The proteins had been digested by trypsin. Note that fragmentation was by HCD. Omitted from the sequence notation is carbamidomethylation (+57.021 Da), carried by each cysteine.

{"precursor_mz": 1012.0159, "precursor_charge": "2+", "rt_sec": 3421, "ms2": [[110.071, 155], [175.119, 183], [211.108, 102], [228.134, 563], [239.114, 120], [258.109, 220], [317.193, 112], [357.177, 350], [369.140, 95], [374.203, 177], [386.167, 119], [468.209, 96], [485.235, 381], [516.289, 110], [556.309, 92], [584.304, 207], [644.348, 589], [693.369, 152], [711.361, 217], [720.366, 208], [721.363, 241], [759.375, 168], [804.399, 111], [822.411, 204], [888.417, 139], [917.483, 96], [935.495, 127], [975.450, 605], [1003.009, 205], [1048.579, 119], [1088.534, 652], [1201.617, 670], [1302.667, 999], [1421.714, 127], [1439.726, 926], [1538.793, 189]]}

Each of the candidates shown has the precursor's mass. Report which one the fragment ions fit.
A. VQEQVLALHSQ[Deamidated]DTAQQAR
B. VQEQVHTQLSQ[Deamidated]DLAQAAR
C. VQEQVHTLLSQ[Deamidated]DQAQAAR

Choose C, VQEQVHTLLSQ[Deamidated]DQAQAAR. Matched b and y fragment ions: 8 for A, 14 for B and 21 for C.

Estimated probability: 99%
Explained peaks: 110.07: H immonium; 175.12: y1+; 211.11: b2-NH3+; 228.13: b2+; 239.11: int HT; 258.11: int QE; 317.19: y3+; 357.18: b3+; 386.17: int QEQ; 468.21: b4-NH3+; 485.24: b4+; 516.29: y5+; 556.31: a5+; 584.30: b5+; 644.35: y6+; 693.37: a6+; 711.36: y13-H2O++; 720.37: y13++; 721.36: b6+; 759.38: y7+; 804.40: b7-H2O+; 822.41: b7+; 888.42: y8+; 917.48: b8-H2O+; 935.50: b8+; 975.45: y9+; 1003.01: parent-H2O++; 1048.58: b9+; 1088.53: y10+; 1201.62: y11+; 1302.67: y12+; 1421.71: y13-H2O+; 1439.73: y13+; 1538.79: y14+